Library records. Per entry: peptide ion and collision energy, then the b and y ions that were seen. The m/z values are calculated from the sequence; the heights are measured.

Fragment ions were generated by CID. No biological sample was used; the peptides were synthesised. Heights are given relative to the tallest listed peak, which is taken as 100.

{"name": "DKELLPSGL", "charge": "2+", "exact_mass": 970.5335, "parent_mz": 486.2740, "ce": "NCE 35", "x": [132.102, 189.123, 244.129, 276.155, 300.174, 373.172, 373.208, 392.216, 420.727, 428.761, 486.256, 486.292, 599.340, 599.376, 696.393, 728.419, 783.425, 840.446, 856.514], "rel_int": [1, 1, 3, 3, 1, 100, 100, 1, 47, 2, 1, 1, 85, 85, 5, 5, 3, 10, 1], "assignment": ["y1", "y2", "b2", "y3", "b5^2", "b3", "y4", "b7^2", "b8^2", "y8^2", "b4", "y5", "b5", "y6", "b6", "y7", "b7", "b8", "y8"]}

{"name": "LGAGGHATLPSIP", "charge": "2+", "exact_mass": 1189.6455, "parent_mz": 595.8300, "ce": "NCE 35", "x": [229.155, 242.150, 299.171, 316.187, 333.172, 356.193, 413.239, 418.237, 438.240, 475.259, 481.756, 493.252, 510.777, 526.324, 538.298, 564.289, 627.371, 665.337, 698.408, 778.421, 835.467, 875.473, 892.489, 949.510, 962.505, 1075.589], "rel_int": [1, 1, 1, 1, 1, 1, 12, 1, 1, 1, 8, 1, 1, 1, 100, 1, 1, 1, 1, 18, 1, 1, 1, 1, 4, 40], "assignment": ["y2", "b3", "b4", "y3", "b8^2", "b5", "y4", "y8^2", "b10^2", "y10^2", "b11^2", "b6", "y11^2", "y5", "b12^2", "b7", "y6", "b8", "y7", "b9", "y8", "b10", "y9", "y10", "b11", "b12"]}

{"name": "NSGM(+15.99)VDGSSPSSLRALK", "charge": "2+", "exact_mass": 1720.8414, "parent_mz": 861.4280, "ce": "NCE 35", "x": [259.104, 260.197, 331.234, 406.139, 436.272, 479.788, 487.335, 505.208, 523.304, 551.814, 600.419, 609.328, 620.234, 658.862, 677.256, 687.451, 696.315, 732.380, 760.891, 764.288, 774.483, 788.375, 804.406, 851.320, 871.536, 948.373, 958.568, 1035.405, 1045.600, 1102.621, 1122.437, 1217.648, 1235.521, 1316.717, 1391.622, 1462.659, 1463.752, 1520.774, 1575.743], "rel_int": [1, 1, 2, 9, 1, 1, 8, 5, 1, 8, 4, 1, 19, 2, 1, 4, 1, 5, 17, 2, 6, 7, 10, 2, 27, 1, 17, 1, 6, 100, 1, 24, 2, 9, 2, 2, 1, 1, 5], "assignment": ["b3", "y2", "y3", "b4", "y8^2", "y9^2", "y4", "b5", "y10^2", "y11^2", "y5", "y12^2", "b6", "y13^2", "b7", "y6", "b14^2", "y14^2", "y15^2", "b8", "y7", "b16^2", "y16^2", "b9", "y8", "b10", "y9", "b11", "y10", "y11", "b12", "y12", "b13", "y13", "b14", "b15", "y14", "y15", "b16"]}

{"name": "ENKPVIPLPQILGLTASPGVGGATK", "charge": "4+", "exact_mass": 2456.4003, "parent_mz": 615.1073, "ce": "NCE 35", "x": [186.598, 217.124, 235.124, 244.093, 248.160, 319.198, 341.200, 343.695, 372.188, 376.219, 387.211, 389.727, 433.241, 446.269, 469.241, 473.254, 532.309, 558.306, 558.824, 568.309, 589.330, 671.908, 681.393, 686.383, 700.419, 735.420, 756.961, 773.415, 776.793, 778.446, 783.946, 807.485, 843.003, 844.452, 886.519, 889.015, 891.530, 945.500, 945.557, 963.557, 988.583, 1041.602, 1043.617, 1115.605, 1116.641, 1156.155, 1228.690, 1341.774], "rel_int": [1, 1, 5, 4, 1, 2, 16, 13, 2, 1, 4, 11, 5, 19, 3, 3, 11, 7, 7, 6, 9, 7, 30, 24, 9, 8, 7, 15, 4, 4, 98, 4, 7, 8, 4, 100, 19, 4, 4, 2, 1, 1, 1, 1, 1, 1, 1, 1], "assignment": ["b3^2", "y5^2", "b4^2", "b2", "y2", "y3", "b6^2", "y8^2", "b3", "y4", "y9^2", "b7^2", "y5", "b8^2", "b4", "y11^2", "y6", "y13^2", "b10^2", "b5", "y7", "b12^2", "b6", "y8", "b13^2", "y16^2", "b14^2", "y9", "y24^3", "b7", "y17^2", "b15^2", "b16^2", "y10", "b17^2", "y19^2", "b8", "y11", "y20^2", "b19^2", "b9", "b21^2", "y22^2", "y13", "b10", "b24^2", "y14", "y15"]}

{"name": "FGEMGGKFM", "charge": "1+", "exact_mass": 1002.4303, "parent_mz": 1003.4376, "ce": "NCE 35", "x": [297.127, 334.140, 425.222, 465.180, 482.243, 522.202, 539.265, 579.223, 670.305, 707.318, 799.348, 854.387, 856.369], "rel_int": [1, 7, 7, 8, 6, 9, 14, 13, 23, 80, 6, 100, 5], "assignment": ["y2", "b3", "y3", "b4", "y4", "b5", "y5", "b6", "y6", "b7", "y7", "b8", "y8"]}

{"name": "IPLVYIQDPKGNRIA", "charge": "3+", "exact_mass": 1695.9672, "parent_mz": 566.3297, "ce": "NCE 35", "x": [203.139, 211.144, 237.145, 324.228, 329.703, 359.240, 378.230, 423.297, 435.743, 473.283, 499.773, 530.305, 556.315, 584.342, 586.360, 637.846, 658.399, 669.874, 687.380, 699.444, 743.922, 747.925, 755.452, 792.449, 804.467, 827.503, 870.479, 942.529, 998.538, 1039.582, 1111.622, 1274.685, 1373.754], "rel_int": [1, 8, 1, 3, 3, 1, 100, 4, 1, 2, 3, 15, 4, 1, 3, 38, 2, 1, 32, 2, 34, 1, 10, 16, 1, 1, 1, 31, 1, 1, 1, 1, 1], "assignment": ["y2", "b2", "y4^2", "b3", "y6^2", "y3", "y7^2", "b4", "y8^2", "y4", "y9^2", "y5", "y10^2", "b10^2", "b5", "y11^2", "y6", "b12^2", "y12^2", "b6", "y13^2", "b13^2", "y7", "y14^2", "b14^2", "b7", "y8", "b8", "y9", "b9", "y10", "y11", "y12"]}

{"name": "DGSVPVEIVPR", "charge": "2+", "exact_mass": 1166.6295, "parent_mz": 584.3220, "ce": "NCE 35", "x": [173.056, 175.119, 260.088, 272.172, 307.187, 356.721, 359.156, 371.240, 405.248, 454.782, 456.209, 484.324, 498.298, 526.809, 555.277, 613.367, 684.320, 712.435, 797.404, 809.488, 896.472, 908.556, 993.525, 995.588, 1052.610], "rel_int": [1, 2, 3, 4, 1, 1, 18, 4, 12, 2, 1, 2, 1, 2, 5, 3, 1, 2, 3, 100, 4, 1, 1, 1, 1], "assignment": ["b2", "y1", "b3", "y2", "y5^2", "y6^2", "b4", "y3", "y7^2", "y8^2", "b5", "y4", "y9^2", "y10^2", "b6", "y5", "b7", "y6", "b8", "y7", "b9", "y8", "b10", "y9", "y10"]}

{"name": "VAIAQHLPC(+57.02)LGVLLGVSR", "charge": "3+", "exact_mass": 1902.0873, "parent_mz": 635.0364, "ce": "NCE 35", "x": [262.151, 284.197, 322.708, 355.234, 361.219, 372.242, 418.241, 483.293, 495.763, 531.325, 537.310, 552.305, 580.816, 585.837, 620.352, 642.379, 644.409, 686.892, 710.908, 733.436, 743.434, 743.477, 771.945, 774.938, 800.499, 810.456, 821.479, 830.488, 864.995, 866.998, 902.517, 913.583, 990.519, 1073.614, 1103.603, 1160.625, 1170.666, 1259.693, 1283.750, 1372.777, 1542.882], "rel_int": [4, 1, 1, 1, 10, 1, 82, 1, 4, 30, 1, 10, 21, 5, 2, 1, 19, 68, 1, 3, 100, 100, 24, 1, 10, 4, 14, 1, 12, 9, 1, 2, 1, 1, 1, 2, 1, 1, 1, 1, 1], "assignment": ["y2", "b3", "y6^2", "b4", "y3", "y7^2", "y4", "b5", "b9^2", "y5", "y10^2", "b10^2", "b11^2", "y11^2", "b6", "y12^2", "y6", "b13^2", "y13^2", "b7", "b14^2", "y7", "b15^2", "y14^2", "y8", "y15^2", "b16^2", "b8", "b17^2", "y16^2", "y17^2", "y9", "b9", "y10", "b10", "b11", "y11", "b12", "y12", "b13", "b15"]}

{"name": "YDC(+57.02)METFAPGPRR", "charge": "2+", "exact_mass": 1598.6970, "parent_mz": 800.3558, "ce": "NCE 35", "x": [279.098, 327.196, 331.220, 400.730, 428.273, 439.128, 451.254, 485.294, 515.775, 570.169, 581.295, 582.347, 653.384, 661.311, 699.211, 713.300, 718.824, 901.500, 947.327, 1018.365, 1030.543, 1115.417, 1161.583, 1172.439, 1269.491, 1321.614, 1425.593, 1436.641], "rel_int": [1, 1, 1, 1, 1, 3, 6, 1, 1, 1, 2, 7, 6, 100, 2, 1, 2, 4, 1, 1, 1, 1, 1, 1, 1, 1, 3, 1], "assignment": ["b2", "y6^2", "y2", "y7^2", "y3", "b3", "y8^2", "y4", "y9^2", "b4", "y10^2", "y5", "y6", "y11^2", "b5", "b12^2", "y12^2", "y8", "b7", "b8", "y9", "b9", "y10", "b10", "b11", "y11", "b12", "y12"]}

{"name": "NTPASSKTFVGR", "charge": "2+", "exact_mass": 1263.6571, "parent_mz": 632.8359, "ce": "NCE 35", "x": [216.098, 232.140, 313.151, 331.209, 354.214, 384.188, 394.201, 441.246, 471.220, 476.764, 478.277, 517.269, 525.291, 545.780, 558.252, 575.814, 579.325, 686.347, 707.420, 787.394, 794.452, 881.484, 934.463, 952.521, 1033.531, 1049.574, 1090.553], "rel_int": [2, 1, 1, 1, 1, 1, 1, 2, 3, 1, 2, 1, 100, 1, 2, 7, 6, 1, 2, 1, 4, 4, 1, 2, 1, 16, 1], "assignment": ["b2", "y2", "b3", "y3", "y6^2", "b4", "b8^2", "y8^2", "b5", "y9^2", "y4", "b10^2", "y10^2", "b11^2", "b6", "y11^2", "y5", "b7", "y6", "b8", "y7", "y8", "b9", "y9", "b10", "y10", "b11"]}

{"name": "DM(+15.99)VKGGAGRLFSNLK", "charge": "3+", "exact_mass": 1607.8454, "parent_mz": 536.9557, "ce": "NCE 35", "x": [147.113, 231.140, 260.197, 263.070, 274.131, 302.642, 304.674, 361.216, 362.138, 374.240, 439.266, 444.721, 461.272, 467.777, 490.233, 501.263, 503.296, 531.806, 560.317, 574.798, 604.276, 608.340, 618.314, 624.365, 675.313, 675.335, 721.424, 731.877, 732.334, 747.417, 877.525, 888.436, 1001.520, 1062.605, 1119.627, 1148.588, 1235.620, 1349.663], "rel_int": [1, 3, 34, 28, 1, 1, 3, 2, 18, 4, 3, 9, 12, 2, 6, 42, 4, 7, 100, 4, 3, 9, 11, 77, 81, 81, 11, 37, 17, 1, 1, 1, 1, 1, 1, 1, 1, 1], "assignment": ["y1", "y4^2", "y2", "b2", "b5^2", "b6^2", "y5^2", "y6^2", "b3", "y3", "y7^2", "b9^2", "y4", "y8^2", "b4", "b10^2", "y9^2", "y10^2", "y11^2", "b11^2", "b6", "y5", "b12^2", "y12^2", "b7", "b13^2", "y6", "b14^2", "b8", "y14^2", "y7", "b9", "b10", "y10", "y11", "b11", "b12", "b13"]}

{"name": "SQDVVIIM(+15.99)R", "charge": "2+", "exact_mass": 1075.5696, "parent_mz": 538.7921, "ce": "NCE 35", "x": [175.119, 216.098, 322.154, 324.199, 331.125, 373.733, 430.193, 431.247, 435.238, 495.276, 529.262, 548.323, 642.346, 647.391, 746.459, 755.430, 861.486, 902.465, 989.545], "rel_int": [3, 25, 16, 1, 25, 1, 48, 5, 40, 2, 50, 62, 23, 100, 24, 10, 89, 6, 1], "assignment": ["y1", "b2", "y2", "y5^2", "b3", "y6^2", "b4", "y7^2", "y3", "y8^2", "b5", "y4", "b6", "y5", "y6", "b7", "y7", "b8", "y8"]}

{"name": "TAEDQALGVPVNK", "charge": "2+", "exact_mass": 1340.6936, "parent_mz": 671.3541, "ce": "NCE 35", "x": [261.156, 302.135, 360.224, 399.248, 417.162, 457.277, 545.220, 556.345, 585.312, 613.367, 616.257, 620.830, 726.451, 729.341, 786.363, 797.488, 885.431, 925.547, 982.484, 1040.573, 1081.552, 1169.616, 1195.595], "rel_int": [4, 1, 1, 1, 2, 100, 2, 4, 4, 19, 4, 1, 7, 8, 3, 4, 64, 2, 1, 3, 4, 2, 2], "assignment": ["y2", "b3", "y3", "y8^2", "b4", "y4", "b5", "y5", "y11^2", "y6", "b6", "y12^2", "y7", "b7", "b8", "y8", "b9", "y9", "b10", "y10", "b11", "y11", "b12"]}

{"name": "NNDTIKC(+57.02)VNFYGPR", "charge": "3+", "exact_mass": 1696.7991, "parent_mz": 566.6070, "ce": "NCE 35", "x": [165.100, 175.119, 229.093, 246.632, 272.172, 320.166, 329.193, 343.677, 344.120, 377.188, 423.692, 445.168, 473.227, 492.257, 506.737, 530.248, 558.252, 570.785, 603.782, 627.327, 639.325, 677.850, 685.314, 686.347, 713.825, 735.364, 753.368, 762.351, 792.385, 846.377, 852.436, 945.446, 1012.467, 1059.489, 1140.562, 1206.557, 1253.646], "rel_int": [1, 2, 12, 2, 4, 5, 49, 1, 8, 5, 2, 7, 10, 72, 4, 13, 11, 2, 16, 23, 43, 38, 8, 4, 2, 100, 41, 1, 10, 4, 3, 6, 3, 3, 1, 1, 1], "assignment": ["y3^2", "y1", "b2", "y4^2", "y2", "y5^2", "y3", "b6^2", "b3", "y6^2", "b7^2", "b4", "b8^2", "y4", "y8^2", "b9^2", "b5", "y9^2", "b10^2", "y10^2", "y5", "y11^2", "b11^2", "b6", "b12^2", "y12^2", "y6", "b13^2", "y13^2", "b7", "y7", "b8", "y8", "b9", "y9", "b10", "y10"]}